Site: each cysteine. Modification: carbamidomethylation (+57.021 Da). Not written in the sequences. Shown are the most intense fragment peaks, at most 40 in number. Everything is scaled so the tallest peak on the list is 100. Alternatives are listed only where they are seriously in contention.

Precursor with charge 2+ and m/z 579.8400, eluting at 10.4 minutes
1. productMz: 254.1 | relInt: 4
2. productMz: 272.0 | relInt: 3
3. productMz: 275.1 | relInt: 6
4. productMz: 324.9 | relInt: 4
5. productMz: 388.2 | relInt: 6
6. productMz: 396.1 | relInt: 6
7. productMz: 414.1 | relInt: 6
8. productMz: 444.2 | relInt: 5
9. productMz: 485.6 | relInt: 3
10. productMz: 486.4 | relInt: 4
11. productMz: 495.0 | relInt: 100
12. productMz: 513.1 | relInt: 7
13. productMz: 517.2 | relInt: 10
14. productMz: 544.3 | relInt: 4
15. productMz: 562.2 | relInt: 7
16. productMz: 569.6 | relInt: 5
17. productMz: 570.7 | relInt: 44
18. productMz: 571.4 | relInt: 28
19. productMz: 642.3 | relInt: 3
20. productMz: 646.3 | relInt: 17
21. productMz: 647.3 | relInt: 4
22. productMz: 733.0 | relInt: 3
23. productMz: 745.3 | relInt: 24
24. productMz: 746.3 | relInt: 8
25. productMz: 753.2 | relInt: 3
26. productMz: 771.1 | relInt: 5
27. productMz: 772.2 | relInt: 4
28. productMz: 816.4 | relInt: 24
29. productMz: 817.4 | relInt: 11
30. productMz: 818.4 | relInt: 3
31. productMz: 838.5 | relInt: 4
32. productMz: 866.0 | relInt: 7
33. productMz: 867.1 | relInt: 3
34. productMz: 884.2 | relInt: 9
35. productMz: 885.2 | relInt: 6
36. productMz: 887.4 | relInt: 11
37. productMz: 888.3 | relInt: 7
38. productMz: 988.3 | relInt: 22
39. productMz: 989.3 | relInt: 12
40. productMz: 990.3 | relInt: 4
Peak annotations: 275.1 y2 | 388.2 y3 | 517.2 y4 | 646.3 y5 | 745.3 y6 | 816.4 y7 | 887.4 y8 | 444.2 y8^2+ | 988.3 y9 | 495.0 y9^2+ | 544.3 y10^2+ | 272.0 b3 | 414.1 b5 | 513.1 b6 | 642.3 b7 | 254.1 b3-H2O | 396.1 b5-H2O | 753.2 b8-H2O | 570.7 p-H2O^2+ | 647.3 y5 13C | 746.3 y6 13C | 817.4 y7 13C | 888.3 y8 13C | 989.3 y9 13C
Proposed peptide: AVTAAVEELKK
Reliability: secure
Close rivals: -
PTMs: none; Mass error: -0.1 ppm; Intensity explained: 78%; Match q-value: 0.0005; Observed mass: 1157.665 Da; Order taken from the database: none

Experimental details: enzyme=trypsin. MS/MS acquired on LTQ Orbitrap. Fragments were measured at unit resolution, so match them within 0.5 m/z.